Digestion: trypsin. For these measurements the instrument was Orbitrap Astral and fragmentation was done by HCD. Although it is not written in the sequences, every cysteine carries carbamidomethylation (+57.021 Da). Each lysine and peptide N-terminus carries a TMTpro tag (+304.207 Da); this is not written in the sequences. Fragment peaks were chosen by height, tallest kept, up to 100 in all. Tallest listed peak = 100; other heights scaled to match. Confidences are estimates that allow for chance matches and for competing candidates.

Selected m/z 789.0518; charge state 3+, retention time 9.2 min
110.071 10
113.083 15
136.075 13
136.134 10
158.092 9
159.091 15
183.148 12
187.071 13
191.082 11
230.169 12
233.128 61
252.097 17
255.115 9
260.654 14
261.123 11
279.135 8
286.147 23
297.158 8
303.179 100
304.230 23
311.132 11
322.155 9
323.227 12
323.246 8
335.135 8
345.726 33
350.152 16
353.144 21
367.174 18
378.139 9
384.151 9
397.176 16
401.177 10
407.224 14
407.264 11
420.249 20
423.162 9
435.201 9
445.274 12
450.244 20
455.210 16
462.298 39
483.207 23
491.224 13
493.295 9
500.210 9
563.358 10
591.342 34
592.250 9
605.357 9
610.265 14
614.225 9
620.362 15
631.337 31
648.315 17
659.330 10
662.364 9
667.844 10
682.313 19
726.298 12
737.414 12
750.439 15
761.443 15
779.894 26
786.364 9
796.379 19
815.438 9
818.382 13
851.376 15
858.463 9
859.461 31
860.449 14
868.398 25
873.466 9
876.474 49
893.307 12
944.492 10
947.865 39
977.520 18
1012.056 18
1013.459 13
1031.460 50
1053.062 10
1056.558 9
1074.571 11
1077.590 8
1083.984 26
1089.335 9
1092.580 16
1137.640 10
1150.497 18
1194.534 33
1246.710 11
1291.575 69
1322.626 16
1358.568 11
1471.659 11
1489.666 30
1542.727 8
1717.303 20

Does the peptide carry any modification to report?
Yes. Reportable: citrullination on R1.

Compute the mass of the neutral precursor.
Evaluating 3 × (m/z − 1.00728) gives 2364.134 Da.

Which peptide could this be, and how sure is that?
#1 R[+0.9840]EGIDPTPYYWYTDQR [high]

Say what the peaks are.
303.179 y2, 682.313 y5, 868.398 y6, 1031.460 y7, 1194.534 y8, 1291.575 y9, 1489.666 y11, 462.298 b1, 591.342 b2, 761.443 b4, 876.474 b5, 1074.571 b7, 667.844 b9²⁺, 158.092 y1-NH3, 286.147 y2-NH3, 401.177 y3-NH3, 851.376 y6-NH3, 1013.459 y7-H2O, 1471.659 y11-H2O, 631.337 b3-NH3, 858.463 b5-H2O, 859.461 b5-NH3, 1056.558 b7-H2O, 659.330 b9-NH3²⁺, 563.358 a2, 620.362 a3, 187.071 EG internal, 233.128 PY-CO internal, 261.123 PY internal, 322.155 YW-CO internal, 350.152 YW internal, 610.265 PYYW internal, 136.075 immonium Y, 159.091 immonium W

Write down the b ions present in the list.
b1, b2, b4, b5, b7 and b9.

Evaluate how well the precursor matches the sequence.
By calculation the m/z is 789.0522, which means an error of -0.5 ppm.

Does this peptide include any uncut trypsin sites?
Zero.